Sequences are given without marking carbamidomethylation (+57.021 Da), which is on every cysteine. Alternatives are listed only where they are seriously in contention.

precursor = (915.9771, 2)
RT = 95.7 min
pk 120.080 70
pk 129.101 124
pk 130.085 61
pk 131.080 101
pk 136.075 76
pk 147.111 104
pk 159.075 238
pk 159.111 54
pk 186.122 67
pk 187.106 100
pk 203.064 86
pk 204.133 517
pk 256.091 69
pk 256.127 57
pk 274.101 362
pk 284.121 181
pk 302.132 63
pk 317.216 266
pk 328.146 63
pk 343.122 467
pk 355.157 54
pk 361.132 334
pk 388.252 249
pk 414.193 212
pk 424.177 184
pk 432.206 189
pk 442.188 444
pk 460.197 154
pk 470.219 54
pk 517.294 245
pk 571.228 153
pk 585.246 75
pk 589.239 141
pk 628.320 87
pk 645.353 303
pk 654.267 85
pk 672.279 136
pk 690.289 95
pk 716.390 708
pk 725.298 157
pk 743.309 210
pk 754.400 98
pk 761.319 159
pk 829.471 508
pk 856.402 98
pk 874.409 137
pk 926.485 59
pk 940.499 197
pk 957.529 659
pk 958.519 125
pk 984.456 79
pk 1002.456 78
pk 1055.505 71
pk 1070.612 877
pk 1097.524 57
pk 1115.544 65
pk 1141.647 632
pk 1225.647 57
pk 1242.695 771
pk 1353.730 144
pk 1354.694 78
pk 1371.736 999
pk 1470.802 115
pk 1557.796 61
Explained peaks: y1 +K = 147.111, y2 +G = 204.133, y3 +L = 317.216, y4 +A = 388.252, y5 +E = 517.294, y6 +Q = 645.353, y7 +A = 716.390, y8 +I = 829.471, y9 +Q = 957.529, y10 +L = 1070.612, y11 +A = 1141.647, y12 +T = 1242.695, y13 +E = 1371.736, y14 +V = 1470.802, b2 +SA = 159.075, b3 +D = 274.101, b4 +S = 361.132, b5 +V = 460.197, b6 +E = 589.239, b7 +T = 690.289, b8 +A = 761.319, b9 +L = 874.409, b10 +Q = 1002.456, b11 +I = 1115.544, y1-H2O = 129.101, y1-NH3 = 130.085, y2-H2O = 186.122, y2-NH3 = 187.106, y6-NH3 = 628.320, y9-NH3 = 940.499, y13-H2O = 1353.730, b3-H2O = 256.091, b4-H2O = 343.122, b5-H2O = 442.188, b6-H2O = 571.228, b7-H2O = 672.279, b8-H2O = 743.309, b9-H2O = 856.402, b10-H2O = 984.456, a2 = 131.080, a5 = 432.206, internal-DS = 203.064, internal-DSV-H2O = 284.121, internal-DSV = 302.132
ID: SADSVETALQIAQEALGK (0.99)
Molecular formula: C77H131N21O30; Theoretical neutral mass: 1829.9371 Da; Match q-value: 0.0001; Observed mass: 1829.940 Da; Residues the ladder does not order: S1-A2

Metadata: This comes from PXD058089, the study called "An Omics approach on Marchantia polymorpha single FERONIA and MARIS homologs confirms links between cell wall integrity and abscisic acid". Species of origin: Marchantia polymorpha. The sample: run type: fraction series; material: thallus with rhizoids; pooled conditions: Tak-1, Tak-2, Mpfer-1, Mpmri-1; extract: strong cation exchange fractionation; fraction: SCX fraction 6. Proteins were digested with trypsin. Instrument used: Q Exactive Plus. Fragmentation used: HCD.